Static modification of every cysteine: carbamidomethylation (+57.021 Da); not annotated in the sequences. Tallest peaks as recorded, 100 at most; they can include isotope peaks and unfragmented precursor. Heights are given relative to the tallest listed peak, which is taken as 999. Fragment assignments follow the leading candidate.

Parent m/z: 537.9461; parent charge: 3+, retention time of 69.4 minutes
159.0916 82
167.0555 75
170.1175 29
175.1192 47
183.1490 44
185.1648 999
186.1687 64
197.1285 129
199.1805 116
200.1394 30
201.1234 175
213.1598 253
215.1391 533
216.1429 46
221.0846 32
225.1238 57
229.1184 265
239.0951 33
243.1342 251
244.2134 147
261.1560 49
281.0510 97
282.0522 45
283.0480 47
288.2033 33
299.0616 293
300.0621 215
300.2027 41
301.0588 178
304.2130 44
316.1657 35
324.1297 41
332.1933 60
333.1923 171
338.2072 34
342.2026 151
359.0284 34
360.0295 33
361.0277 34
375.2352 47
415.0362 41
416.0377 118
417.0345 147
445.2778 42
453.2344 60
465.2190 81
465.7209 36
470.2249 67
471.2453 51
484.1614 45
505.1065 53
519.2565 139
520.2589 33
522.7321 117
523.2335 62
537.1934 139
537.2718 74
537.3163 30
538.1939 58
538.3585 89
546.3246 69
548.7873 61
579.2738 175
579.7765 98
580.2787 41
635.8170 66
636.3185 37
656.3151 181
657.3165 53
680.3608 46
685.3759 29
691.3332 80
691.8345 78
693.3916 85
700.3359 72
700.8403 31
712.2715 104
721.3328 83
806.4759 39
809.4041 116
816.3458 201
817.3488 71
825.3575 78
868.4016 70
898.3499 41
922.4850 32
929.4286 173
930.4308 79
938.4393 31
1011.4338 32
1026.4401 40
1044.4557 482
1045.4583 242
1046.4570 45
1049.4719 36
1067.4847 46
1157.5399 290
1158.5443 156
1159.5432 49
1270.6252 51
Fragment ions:
333.19,y(2)
519.26,y(4)
656.32,y(5)
816.35,y(6)
929.43,y(7)
465.22,y(7)++
1044.46,y(8)
522.73,y(8)++
1157.54,y(9)
579.27,y(9)++
1270.63,y(10)
635.82,y(10)++
700.34,y(11)++
213.16,b(2)
342.20,b(3)
316.17,y(2)-NH3
1026.44,y(8)-H2O
691.33,y(11)-H2O++
185.16,a(2)
201.12,VE-CO internal
215.14,EI-CO internal
225.12,EI-H2O internal
229.12,VE internal
243.13,EI internal
324.13,HGE internal
471.25,EIID internal
484.16,CHGE internal
159.09,Imm-W
186.17,a(2) 13C
216.14,EI-CO internal 13C
465.72,y(7)++ 13C
520.26,y(4) 13C
523.23,y(8)++ 13C
579.78,y(9)++ 13C
580.28,y(9)++ 13C2
636.32,y(10)++ 13C
657.32,y(5) 13C
691.83,y(11)-H2O++ 13C
700.84,y(11)++ 13C
817.35,y(6) 13C
930.43,y(7) 13C
1045.46,y(8) 13C
1046.46,y(8) 13C2
1158.54,y(9) 13C
1159.54,y(9) 13C2
Candidates: {"LVEIIDLCHGEWK": "99%"}
PTMs: only the fixed ones; Precursor mass error: +2.4 ppm; Matched intensity: 63%; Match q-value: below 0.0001; Order not shown by the fragments: L1-V2, G10-E11, W12-K13

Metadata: Origin (species): Entamoeba histolytica HM-1:IMSS. Sample details: strain: HM-1:IMSS; material: trophozoites; genotype: HA-EhRacM overexpression; treatment: DSP crosslinking; medium: BIS medium; extract: anti-HA co-immunoprecipitation eluate. Enzymatic digestion was performed using trypsin. Measured on Orbitrap Fusion Lumos.